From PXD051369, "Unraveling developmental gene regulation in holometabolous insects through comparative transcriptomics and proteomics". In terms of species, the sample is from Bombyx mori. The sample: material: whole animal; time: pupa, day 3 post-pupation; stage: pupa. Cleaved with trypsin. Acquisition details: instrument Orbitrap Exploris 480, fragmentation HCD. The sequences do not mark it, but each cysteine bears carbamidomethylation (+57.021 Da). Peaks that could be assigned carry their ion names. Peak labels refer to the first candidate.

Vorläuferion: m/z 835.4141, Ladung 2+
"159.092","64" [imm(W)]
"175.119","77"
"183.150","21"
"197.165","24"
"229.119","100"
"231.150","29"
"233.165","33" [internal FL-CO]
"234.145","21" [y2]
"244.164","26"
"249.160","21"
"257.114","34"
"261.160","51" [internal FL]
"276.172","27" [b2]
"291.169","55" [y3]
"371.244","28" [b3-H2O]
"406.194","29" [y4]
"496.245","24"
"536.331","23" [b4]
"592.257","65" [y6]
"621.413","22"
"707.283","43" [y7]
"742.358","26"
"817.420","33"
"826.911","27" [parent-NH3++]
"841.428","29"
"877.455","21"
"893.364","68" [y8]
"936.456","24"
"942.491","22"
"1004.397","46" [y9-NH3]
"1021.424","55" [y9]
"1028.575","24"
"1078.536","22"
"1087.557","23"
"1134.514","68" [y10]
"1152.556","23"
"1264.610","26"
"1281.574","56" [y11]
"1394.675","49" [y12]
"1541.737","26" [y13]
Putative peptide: KFLFIQWDGEDGSK (confident, 99%)
Molecular formula: C78H112N18O23 | Explained intensity: 56% | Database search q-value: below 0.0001 | Source protein: Regucalcin (101745878, A0A8R2APY2) | Residues: 76-89 | Taxon: Bombyx mori | Residues the ladder does not order: G9-E10, S13-K14